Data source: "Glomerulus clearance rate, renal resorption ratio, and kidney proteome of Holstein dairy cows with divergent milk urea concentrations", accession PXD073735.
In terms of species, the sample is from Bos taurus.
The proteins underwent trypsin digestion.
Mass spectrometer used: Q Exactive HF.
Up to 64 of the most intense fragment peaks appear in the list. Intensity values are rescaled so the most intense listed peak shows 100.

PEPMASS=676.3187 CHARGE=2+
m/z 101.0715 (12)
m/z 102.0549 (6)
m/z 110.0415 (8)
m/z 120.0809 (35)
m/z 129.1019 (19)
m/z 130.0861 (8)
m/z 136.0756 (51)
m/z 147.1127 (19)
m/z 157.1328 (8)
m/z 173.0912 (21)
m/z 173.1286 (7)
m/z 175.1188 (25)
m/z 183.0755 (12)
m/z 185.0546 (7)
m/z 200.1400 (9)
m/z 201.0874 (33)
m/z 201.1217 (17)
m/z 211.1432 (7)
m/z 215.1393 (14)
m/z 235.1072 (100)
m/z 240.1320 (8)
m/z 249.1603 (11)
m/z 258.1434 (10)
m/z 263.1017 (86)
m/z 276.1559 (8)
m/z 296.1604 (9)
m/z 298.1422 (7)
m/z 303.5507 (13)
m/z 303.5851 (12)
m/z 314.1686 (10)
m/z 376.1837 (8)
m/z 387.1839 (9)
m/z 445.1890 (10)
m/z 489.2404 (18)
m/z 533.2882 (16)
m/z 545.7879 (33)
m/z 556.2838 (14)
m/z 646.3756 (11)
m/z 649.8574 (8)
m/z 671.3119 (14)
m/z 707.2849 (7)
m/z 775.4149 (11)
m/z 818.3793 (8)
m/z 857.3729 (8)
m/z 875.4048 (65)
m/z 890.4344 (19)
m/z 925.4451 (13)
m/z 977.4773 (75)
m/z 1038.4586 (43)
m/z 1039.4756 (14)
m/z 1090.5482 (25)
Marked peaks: 175.1188 y1 | 556.2838 y4 | 671.3119 y5 | 818.3793 y6 | 875.4048 y7 | 1038.4586 y8 | 201.0874 b2 | 314.1686 b3 | 183.0755 b2-H2O | 296.1604 b3-H2O | 102.0549 a1 | 173.0912 a2 | 120.0809 F immonium | 136.0756 Y immonium
Suggested sequence: EALYGFDYFAR (near certain, 99%)
Elemental formula: C65H86N14O18
Protein match: Biphenyl hydrolase like (BPHL, F1MFG7)
Protein positions: 206-216
Neutral mass: 1350.623 Da
Cleavage: one end was not made by the enzyme
Residues whose order the peaks leave open: E1-A2, Y8-A10